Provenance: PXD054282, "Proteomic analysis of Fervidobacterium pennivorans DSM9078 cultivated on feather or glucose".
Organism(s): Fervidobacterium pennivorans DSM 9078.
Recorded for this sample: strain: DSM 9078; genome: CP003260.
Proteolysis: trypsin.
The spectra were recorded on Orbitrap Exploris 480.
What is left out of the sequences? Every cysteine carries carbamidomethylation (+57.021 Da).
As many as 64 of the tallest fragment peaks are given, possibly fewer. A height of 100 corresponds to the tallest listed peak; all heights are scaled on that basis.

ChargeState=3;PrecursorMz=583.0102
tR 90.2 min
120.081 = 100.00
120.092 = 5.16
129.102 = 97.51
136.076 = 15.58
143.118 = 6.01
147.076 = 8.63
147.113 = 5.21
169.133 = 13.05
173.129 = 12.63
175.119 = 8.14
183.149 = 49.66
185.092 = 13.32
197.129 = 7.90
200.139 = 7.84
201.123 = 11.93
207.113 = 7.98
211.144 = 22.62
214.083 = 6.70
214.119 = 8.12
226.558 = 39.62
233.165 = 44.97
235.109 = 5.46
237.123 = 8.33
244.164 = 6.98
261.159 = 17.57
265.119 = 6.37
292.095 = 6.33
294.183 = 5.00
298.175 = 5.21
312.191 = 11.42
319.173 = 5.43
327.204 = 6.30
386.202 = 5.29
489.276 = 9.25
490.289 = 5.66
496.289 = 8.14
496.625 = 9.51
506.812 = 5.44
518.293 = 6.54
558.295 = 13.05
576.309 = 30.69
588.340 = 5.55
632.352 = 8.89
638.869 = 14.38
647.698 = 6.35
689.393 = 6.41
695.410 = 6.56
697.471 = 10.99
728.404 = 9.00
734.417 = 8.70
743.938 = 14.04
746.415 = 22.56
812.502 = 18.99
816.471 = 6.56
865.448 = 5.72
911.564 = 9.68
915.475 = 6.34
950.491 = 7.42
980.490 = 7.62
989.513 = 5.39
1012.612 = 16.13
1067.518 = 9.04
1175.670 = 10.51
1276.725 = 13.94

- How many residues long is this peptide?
  Residue count: 15.

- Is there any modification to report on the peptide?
  No.

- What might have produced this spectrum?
  FLPLTYTVDALRLPK
Reliability: confident

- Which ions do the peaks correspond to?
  {"y1": 147.113, "y2": 244.164, "y6": 697.471, "y7": 812.502, "y8": 911.564, "y9": 1012.612, "y9++": 506.812, "y10": 1175.670, "y10++": 588.340, "y11": 1276.725, "y11++": 638.869, "y12++": 695.410, "y13++": 743.938, "y13+++": 496.289, "b2": 261.159, "y1-H2O": 129.102, "a2": 233.165, "int(PLT-H2O)": 294.183, "int(PLT)": 312.191, "imm(F)": 120.081, "imm(Y)": 136.076, "y13+++ isotope": 496.625}